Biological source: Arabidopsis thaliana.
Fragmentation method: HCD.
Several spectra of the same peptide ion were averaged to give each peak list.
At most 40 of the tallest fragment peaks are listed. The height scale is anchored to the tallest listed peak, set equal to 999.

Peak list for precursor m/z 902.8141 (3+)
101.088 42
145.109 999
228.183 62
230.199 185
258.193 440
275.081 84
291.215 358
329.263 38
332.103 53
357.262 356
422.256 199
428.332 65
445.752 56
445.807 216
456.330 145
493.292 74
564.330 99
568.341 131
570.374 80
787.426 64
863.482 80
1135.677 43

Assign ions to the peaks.
291.215 = y1 +K(itraq4), 422.256 = y2 +M, 493.292 = y3 +A, 564.330 = y4 +A, 863.482 = y7 +GLE, 1135.677 = y8 +K(itraq4), 568.341 = y8(2+), 258.193 = b1 +(itraq4)-I, 357.262 = b2 +V, 456.330 = b3 +V, 570.374 = b4 +N, 787.426 = b6 +C(cam)G, 230.199 = a1, 329.263 = a2, 428.332 = a3, 275.081 = internal NC(cam), 332.103 = internal NC(cam)G, 145.109 = whole tag

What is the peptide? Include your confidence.
(itraq4)-IVVNC(cam)GIGDAAQNDK(itraq4)GLEAAMK(itraq4)
Probability correct: 0.99

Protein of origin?
Large ribosomal subunit protein uL5c (RPL5, O04603), residues 89 to 110.